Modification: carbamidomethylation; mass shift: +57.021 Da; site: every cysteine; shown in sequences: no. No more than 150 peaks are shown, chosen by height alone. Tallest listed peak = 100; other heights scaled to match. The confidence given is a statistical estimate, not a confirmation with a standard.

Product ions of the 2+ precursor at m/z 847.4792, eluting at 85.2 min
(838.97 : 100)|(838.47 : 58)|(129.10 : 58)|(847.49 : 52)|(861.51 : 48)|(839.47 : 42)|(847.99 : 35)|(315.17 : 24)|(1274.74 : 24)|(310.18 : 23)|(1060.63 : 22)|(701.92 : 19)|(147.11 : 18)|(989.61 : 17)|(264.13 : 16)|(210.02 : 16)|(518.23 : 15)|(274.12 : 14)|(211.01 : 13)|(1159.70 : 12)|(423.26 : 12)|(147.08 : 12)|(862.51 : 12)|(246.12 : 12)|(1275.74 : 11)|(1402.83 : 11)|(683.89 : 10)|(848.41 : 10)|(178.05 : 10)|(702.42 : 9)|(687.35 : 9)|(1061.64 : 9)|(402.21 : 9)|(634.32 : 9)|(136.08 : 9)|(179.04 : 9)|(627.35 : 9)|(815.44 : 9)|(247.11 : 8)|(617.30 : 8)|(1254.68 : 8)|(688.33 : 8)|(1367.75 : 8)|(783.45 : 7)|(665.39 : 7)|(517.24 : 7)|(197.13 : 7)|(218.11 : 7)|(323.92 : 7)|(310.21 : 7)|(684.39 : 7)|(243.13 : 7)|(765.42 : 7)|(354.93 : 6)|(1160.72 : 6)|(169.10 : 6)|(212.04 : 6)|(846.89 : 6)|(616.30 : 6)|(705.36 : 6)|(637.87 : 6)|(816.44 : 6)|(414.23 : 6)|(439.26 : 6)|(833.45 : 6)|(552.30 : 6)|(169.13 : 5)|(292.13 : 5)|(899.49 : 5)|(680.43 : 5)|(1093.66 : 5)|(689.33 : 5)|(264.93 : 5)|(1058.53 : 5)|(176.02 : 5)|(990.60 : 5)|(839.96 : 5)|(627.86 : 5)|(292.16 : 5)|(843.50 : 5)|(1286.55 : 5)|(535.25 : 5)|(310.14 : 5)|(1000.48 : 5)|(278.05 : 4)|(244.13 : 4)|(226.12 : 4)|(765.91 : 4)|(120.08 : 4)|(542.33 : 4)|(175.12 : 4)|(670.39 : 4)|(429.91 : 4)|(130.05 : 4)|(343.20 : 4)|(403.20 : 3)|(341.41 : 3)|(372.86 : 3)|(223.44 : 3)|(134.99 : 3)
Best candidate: QYKDVAKPVIELYK
Posterior probability: 0.99
Mods: none; Formula: C80H128N18O22; Calculated mass: 1692.9451 Da; Intensity explained: 71%; Bonds covered: 12 of 13; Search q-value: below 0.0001; Protein match: Adenylate kinase 4, mitochondrial (AK4, P27144); Residues: 173-186; Protein's organism: Homo sapiens; Observed mass: 1692.944 Da; Order taken from the database: P8-V9
Interpreted peaks: 147.11 = y1, 310.18 = y2, 423.26 = y3, 552.30 = y4, 665.39 = y5, 861.51 = y7, 989.61 = y8, 1060.63 = y9, 1159.70 = y10, 1274.74 = y11, 637.87 = y11(2+), 1402.83 = y12, 701.92 = y12(2+), 783.45 = y13(2+), 292.13 = b2, 535.25 = b4, 634.32 = b5, 705.36 = b6, 833.45 = b7, 129.10 = y1-18, 292.16 = y2-18, 843.50 = y7-18, 274.12 = b2-18, 402.21 = b3-18, 403.20 = b3-17, 517.24 = b4-18, 518.23 = b4-17, 616.30 = b5-18, 617.30 = b5-17, 687.35 = b6-18, 688.33 = b6-17, 815.44 = b7-18, 1254.68 = b11-17, 627.35 = b11-18(2+), 1367.75 = b12-17, 683.89 = b12-18(2+), 765.42 = b13-18(2+), 765.91 = b13-17(2+), 264.13 = a2, 838.47 = parent-18(2+), 838.97 = parent-17(2+), 169.13 = PV-28 internal, 197.13 = PV internal, 243.13 = IE internal, 244.13 = KD internal, 310.21 = PVI internal, 343.20 = KDV internal, 414.23 = KDVA internal, 439.26 = PVIE internal, 136.08 = imm. Y, 684.39 = b12-18(2+) isotope, 689.33 = b6-17 isotope, 702.42 = y12(2+) isotope, 816.44 = b7-18 isotope, 839.47 = parent-17(2+) isotope, 862.51 = y7 isotope, 990.60 = y8 isotope, 1061.64 = y9 isotope, 1160.72 = y10 isotope, 1275.74 = y11 isotope

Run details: The study's record names Homo sapiens and Mus musculus. The proteins underwent trypsin digestion. The instrument used was Q Exactive.